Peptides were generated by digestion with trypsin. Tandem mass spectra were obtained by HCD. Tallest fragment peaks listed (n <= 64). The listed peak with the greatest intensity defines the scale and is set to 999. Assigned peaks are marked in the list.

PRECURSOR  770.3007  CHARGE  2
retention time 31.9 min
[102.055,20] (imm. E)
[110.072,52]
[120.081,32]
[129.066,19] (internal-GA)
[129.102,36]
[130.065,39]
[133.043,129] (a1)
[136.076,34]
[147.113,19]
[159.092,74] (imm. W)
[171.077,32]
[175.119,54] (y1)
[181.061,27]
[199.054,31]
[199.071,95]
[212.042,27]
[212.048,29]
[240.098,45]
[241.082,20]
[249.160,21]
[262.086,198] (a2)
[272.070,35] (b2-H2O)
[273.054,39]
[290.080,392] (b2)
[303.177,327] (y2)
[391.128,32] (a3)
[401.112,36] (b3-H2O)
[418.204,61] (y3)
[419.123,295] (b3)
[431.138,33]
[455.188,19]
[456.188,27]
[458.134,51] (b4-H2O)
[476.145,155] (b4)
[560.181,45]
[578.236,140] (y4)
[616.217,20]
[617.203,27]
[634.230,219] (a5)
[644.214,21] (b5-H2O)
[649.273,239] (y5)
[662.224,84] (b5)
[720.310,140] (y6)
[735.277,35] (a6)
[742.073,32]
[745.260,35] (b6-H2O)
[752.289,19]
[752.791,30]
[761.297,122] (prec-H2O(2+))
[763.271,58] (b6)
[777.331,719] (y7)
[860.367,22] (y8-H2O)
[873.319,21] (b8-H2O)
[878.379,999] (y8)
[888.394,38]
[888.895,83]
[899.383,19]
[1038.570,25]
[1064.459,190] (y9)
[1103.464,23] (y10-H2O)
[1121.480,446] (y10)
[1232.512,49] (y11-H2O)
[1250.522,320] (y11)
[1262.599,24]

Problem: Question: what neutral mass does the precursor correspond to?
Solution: (m/z − 1.00728) × 2 = 1538.587 Da.

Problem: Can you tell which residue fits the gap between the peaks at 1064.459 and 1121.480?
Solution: Gap of 57.021 observed, consistent with residue mass 57.021 for glycine (G).

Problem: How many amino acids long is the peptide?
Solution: Number of residues: 13.

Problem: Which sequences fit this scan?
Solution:
1) C[Carbamidomethyl]EEGWTGAAC[Carbamidomethyl]DQR | very strong